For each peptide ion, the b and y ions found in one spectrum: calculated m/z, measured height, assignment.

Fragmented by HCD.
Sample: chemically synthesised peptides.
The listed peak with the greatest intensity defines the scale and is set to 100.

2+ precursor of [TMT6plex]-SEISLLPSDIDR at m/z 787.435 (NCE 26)
175.119 83 y1
290.146 4 y2
317.202 14 b1
403.230 80 y3
446.245 35 b2
559.329 32 b3
646.361 16 b4
702.342 49 y6
759.445 54 b5
815.426 22 y7
872.529 100 b6
928.510 10 y8
1015.542 33 y9
1128.626 23 y10
1171.641 56 b9
1257.668 11 y11
1284.725 4 b10
1399.752 50 b11

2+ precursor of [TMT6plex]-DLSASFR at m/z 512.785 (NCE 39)
175.119 100 y1
322.187 9 y2
345.197 49 b1
409.219 7 y3
458.281 20 b2
480.257 7 y4
545.313 42 b3
567.289 16 y5
616.350 49 b4
680.373 69 y6
703.382 60 b5

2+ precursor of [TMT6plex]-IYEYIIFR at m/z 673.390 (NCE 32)
175.119 54 y1
322.187 6 y2
343.254 38 b1
435.271 6 y3
506.318 11 b2
548.355 6 y4
635.360 42 b3
711.419 35 y5
798.424 71 b4
840.461 13 y6
911.508 100 b5
1003.525 89 y7
1024.592 63 b6
1171.660 23 b7

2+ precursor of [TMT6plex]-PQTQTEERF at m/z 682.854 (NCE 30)
166.086 7 y1
322.187 38 y2
327.223 2 b1
451.230 100 y3
455.282 23 b2
556.329 13 b3
580.273 2 y4
600.315 52 b8++
681.320 6 y5
785.435 16 b5
809.379 4 y6
910.427 9 y7
914.478 63 b6
1038.485 3 y8
1043.521 25 b7

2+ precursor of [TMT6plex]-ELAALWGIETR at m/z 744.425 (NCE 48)
175.119 56 y1
276.167 80 y2
359.213 99 b1
405.209 6 y3
472.297 50 b2
543.334 92 b3
575.315 10 y5
614.371 100 b4
727.455 36 b5
761.394 8 y6
913.534 4 b6
970.556 13 b7
1016.552 5 y9
1129.636 7 y10

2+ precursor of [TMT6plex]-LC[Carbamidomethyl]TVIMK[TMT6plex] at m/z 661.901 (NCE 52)
343.254 100 b1
376.276 57 y1
503.285 98 b2
507.316 40 y2
604.333 75 b3
620.400 12 y3
703.401 23 b4
719.469 3 y4
816.485 4 b5
820.516 2 y5

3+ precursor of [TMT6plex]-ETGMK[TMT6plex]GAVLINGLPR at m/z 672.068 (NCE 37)
175.119 21 y1
272.172 28 y2
359.213 30 b1
385.256 3 y3
442.277 11 y4
460.260 11 b2
503.294 15 b5++
505.311 1 y10++
517.282 9 b3
531.805 15 b6++
556.320 18 y5
567.323 46 b7++
616.857 82 b8++
648.322 10 b4
669.404 17 y6
673.399 100 b9++
683.940 11 y11++
729.941 32 b10++
749.460 8 y12++
777.971 22 y13++
782.488 22 y7
786.963 36 b11++
815.474 77 b12++
828.495 47 y14++
872.016 22 b13++
881.557 13 y8
920.542 23 b14++
952.594 7 y9
1009.615 24 y10
1133.639 3 b7
1232.707 3 b8

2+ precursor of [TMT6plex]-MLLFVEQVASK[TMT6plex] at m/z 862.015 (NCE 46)
361.211 100 b1
376.276 32 y1
463.308 20 y2
474.295 83 b2
534.345 20 y3
587.379 62 b3
633.413 8 y4
734.447 35 b4
761.472 3 y5
833.516 10 b5
890.514 3 y6
962.558 8 b6
989.583 2 y7
1090.617 3 b7
1136.651 1 y8

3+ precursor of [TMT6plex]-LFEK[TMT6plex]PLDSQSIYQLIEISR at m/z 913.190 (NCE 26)
175.119 6 y1
262.151 4 y2
343.254 10 b1
375.235 11 y3
488.815 17 b4++
490.323 3 b2
504.278 6 y4
593.884 8 b6++
617.362 5 y5
619.365 7 b3
651.397 100 b7++
694.913 6 b8++
730.446 5 y6
758.942 12 b9++
802.458 14 b10++
858.504 7 y7
859.000 18 b11++
881.473 3 y15++
940.532 10 b12++
976.623 2 b4
1004.561 11 b13++
1021.568 13 y8
1060.102 6 y16++
1061.103 16 b14++
1117.646 5 b15++
1124.623 4 y17++
1134.652 3 y9
1182.167 7 b16++
1198.157 9 y18++
1221.684 6 y10
1238.709 2 b17++
1282.225 4 b18++
1349.742 2 y11
1436.774 25 y12
1551.801 1 y13

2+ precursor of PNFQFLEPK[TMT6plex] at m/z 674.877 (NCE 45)
212.103 83 b2
359.171 25 b3
376.276 40 y1
473.328 100 y2
487.230 4 b4
602.371 7 y3
715.455 6 y4
862.524 3 y5

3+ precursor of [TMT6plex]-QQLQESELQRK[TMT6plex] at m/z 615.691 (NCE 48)
266.692 3 y2++
330.721 3 y3++
358.229 90 b1
376.276 71 y1
387.263 18 y4++
451.785 2 y5++
486.287 100 b2
495.301 11 y6++
532.377 2 y2
599.371 38 b3
623.851 3 y8++
660.435 2 y3
680.393 3 y9++
727.430 18 b4
735.399 2 b10++
744.423 9 y10++
773.519 3 y4
856.473 10 b5
943.505 6 b6
989.594 5 y6
1072.547 5 b7
1118.637 4 y7
1185.631 2 b8
1246.695 3 y8
1313.690 2 b9
1359.779 2 y9